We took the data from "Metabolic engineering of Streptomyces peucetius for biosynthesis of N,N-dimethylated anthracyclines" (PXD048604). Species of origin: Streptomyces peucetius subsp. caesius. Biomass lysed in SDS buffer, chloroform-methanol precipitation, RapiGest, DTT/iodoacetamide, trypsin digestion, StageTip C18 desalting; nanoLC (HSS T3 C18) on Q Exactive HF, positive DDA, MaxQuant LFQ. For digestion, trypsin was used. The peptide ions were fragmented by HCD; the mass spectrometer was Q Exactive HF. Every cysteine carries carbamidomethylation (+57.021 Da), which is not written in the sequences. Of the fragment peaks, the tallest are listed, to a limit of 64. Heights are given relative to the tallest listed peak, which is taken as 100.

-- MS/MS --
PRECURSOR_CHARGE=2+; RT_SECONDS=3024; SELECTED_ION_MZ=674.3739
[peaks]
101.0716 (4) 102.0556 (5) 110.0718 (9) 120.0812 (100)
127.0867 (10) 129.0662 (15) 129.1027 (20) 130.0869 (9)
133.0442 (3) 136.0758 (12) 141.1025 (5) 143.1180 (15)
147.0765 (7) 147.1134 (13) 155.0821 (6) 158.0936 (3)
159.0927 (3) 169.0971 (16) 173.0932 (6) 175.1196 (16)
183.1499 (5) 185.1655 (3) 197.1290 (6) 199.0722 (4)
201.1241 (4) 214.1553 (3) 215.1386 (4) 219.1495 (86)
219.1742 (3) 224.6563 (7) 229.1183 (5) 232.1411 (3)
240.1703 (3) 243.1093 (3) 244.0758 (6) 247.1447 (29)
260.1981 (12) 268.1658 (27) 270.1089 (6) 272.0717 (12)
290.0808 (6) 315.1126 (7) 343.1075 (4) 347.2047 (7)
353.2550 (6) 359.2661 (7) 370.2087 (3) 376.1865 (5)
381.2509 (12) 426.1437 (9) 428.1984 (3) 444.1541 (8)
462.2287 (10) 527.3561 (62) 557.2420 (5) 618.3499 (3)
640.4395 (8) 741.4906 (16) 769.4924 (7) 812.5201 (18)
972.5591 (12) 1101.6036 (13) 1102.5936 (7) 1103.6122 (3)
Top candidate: FVECATLPAVLK - very high
Molecular formula: C62H102N14O17S; Error: +4.8 ppm; Explained intensity: 70%; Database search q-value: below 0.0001; Protein's organism: Streptomyces peucetius; Stretches of unproven order: F1-V2, P8-A9
Ion assignments: 102.0556 (imm. E) | 120.0812 (imm. F) | 129.1027 (y1-H2O) | 130.0869 (y1-NH3) | 133.0442 (imm. C(cam)) | 141.1025 (PA-CO internal) | 147.1134 (y1) | 155.0821 (AT-H2O internal) | 169.0971 (PA internal) | 173.0932 (AT internal) | 197.1290 (TL-H2O internal) | 201.1241 (VE-CO internal) | 215.1386 (TL internal) | 219.1495 (a2) | 229.1183 (VE internal) | 247.1447 (b2) | 260.1981 (y2) | 268.1658 (PAV internal) | 272.0717 (EC-H2O internal) | 290.0808 (EC internal) | 359.2661 (y3) | 376.1865 (b3) | 381.2509 (LPAV internal) | 527.3561 (y5) | 640.4395 (y6) | 741.4906 (y7) | 812.5201 (y8) | 972.5591 (y9) | 1101.6036 (y10)